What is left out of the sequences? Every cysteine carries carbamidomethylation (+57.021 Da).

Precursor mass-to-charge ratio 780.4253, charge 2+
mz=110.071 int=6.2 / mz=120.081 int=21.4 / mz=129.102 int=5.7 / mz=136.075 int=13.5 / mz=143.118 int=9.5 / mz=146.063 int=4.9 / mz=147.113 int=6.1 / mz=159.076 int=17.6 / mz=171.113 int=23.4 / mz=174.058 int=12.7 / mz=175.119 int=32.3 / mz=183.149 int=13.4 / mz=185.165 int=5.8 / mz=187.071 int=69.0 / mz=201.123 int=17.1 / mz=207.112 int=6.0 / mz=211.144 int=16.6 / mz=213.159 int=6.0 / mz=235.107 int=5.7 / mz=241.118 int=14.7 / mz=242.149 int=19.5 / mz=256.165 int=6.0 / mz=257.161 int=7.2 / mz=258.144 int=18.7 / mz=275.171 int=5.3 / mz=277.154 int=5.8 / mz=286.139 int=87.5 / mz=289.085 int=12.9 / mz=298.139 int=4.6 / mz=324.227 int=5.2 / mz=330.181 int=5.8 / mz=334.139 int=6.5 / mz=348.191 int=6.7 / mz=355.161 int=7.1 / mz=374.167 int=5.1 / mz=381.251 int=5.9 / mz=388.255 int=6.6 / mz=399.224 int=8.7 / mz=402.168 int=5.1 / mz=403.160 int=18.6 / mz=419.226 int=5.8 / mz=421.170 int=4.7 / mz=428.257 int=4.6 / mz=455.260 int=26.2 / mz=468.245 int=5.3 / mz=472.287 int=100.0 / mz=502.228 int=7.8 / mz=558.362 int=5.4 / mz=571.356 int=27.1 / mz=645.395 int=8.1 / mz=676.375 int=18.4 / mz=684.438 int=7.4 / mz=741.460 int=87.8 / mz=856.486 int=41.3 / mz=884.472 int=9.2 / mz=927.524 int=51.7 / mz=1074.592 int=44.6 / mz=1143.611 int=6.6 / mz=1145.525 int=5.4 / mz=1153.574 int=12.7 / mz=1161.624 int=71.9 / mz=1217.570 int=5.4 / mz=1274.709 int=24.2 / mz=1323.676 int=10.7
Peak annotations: 175.119 is y1 +R, 472.287 is y4 +PTV, 571.356 is y5 +V, 684.438 is y6 +L, 741.460 is y7 +G, 856.486 is y8 +D, 927.524 is y9 +A, 1074.592 is y10 +F, 1161.624 is y11 +S, 1274.709 is y12 +L, 187.071 is b2 +DA, 286.139 is b3 +V, 399.224 is b4 +L, 257.161 is y2-NH3, 455.260 is y4-NH3, 1143.611 is y11-H2O, 468.245 is b5-H2O, 159.076 is a2, 258.144 is a3, 143.118 is AV-CO internal, 171.113 is AV internal, 185.165 is VL-CO internal, 201.123 is LS internal, 207.112 is SF-CO internal, 213.159 is VL internal, 235.107 is SF internal, 330.181 is LSF-H2O internal, 334.139 is FAD internal, 348.191 is LSF internal, 419.226 is LSFA internal, 421.170 is SFAD internal, 120.081 is immonium F
Best match: DAVLSFADGLVPTVR [0.99]
Modifications: none
Calculated monoisotopic mass: 1558.8355 Da
Precursor error: +0.3 ppm
Matched intensity: 75%
Measured neutral mass: 1558.836 Da
Order not fixed by the main ion series: D1-A2, P12-V14

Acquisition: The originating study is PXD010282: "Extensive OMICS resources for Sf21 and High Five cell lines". The study covers Spodoptera frugiperda and Trichoplusia ni. Sample conditions: strain: Sf21; material: cells; extract: tryptic peptides, high pH reversed-phase prefractionated; method: MaxQuant Andromeda peak list, HCD FTMS. The peptides result from digestion with trypsin. The peak lists were processed by MaxQuant, which moves fragments of known charge to their 1+ m/z.